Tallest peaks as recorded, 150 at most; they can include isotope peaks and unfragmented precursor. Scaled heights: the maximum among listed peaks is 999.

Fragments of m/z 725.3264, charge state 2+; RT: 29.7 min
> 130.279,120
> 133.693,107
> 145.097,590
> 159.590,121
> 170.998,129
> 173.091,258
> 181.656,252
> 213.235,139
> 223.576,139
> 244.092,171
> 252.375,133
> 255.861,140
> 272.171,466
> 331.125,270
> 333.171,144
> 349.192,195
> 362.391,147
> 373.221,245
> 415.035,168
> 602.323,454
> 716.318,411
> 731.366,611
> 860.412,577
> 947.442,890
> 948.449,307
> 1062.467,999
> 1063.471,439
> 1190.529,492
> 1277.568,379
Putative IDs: {"TASGADSEETQTPR": "confident, 99%"}
Mods: none | Elemental formula: C56H92N18O27 | Calculated mass: 1448.6379 Da | Mass error: +0.2 ppm | Bonds covered: 9 of 13 | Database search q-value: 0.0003 | Neutral mass: 1448.638 Da
Peak identities:
145.10,a2
173.09,b2
244.09,int. GAD
272.17,y2
331.13,int. SGAD
373.22,y3
602.32,y5
716.32,prec-H2O++
731.37,y6
860.41,y7
947.44,y8
948.45,y8 isotope
1062.47,y9
1063.47,y9 isotope
1190.53,y11
1277.57,y12

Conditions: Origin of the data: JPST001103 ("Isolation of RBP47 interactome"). Species: Arabidopsis thaliana. Experimental condition: material: leaf; extract: anti-GFP immunoprecipitate, on-bead tryptic digest. Enzyme used for proteolysis: trypsin. The instrument was LTQ Orbitrap.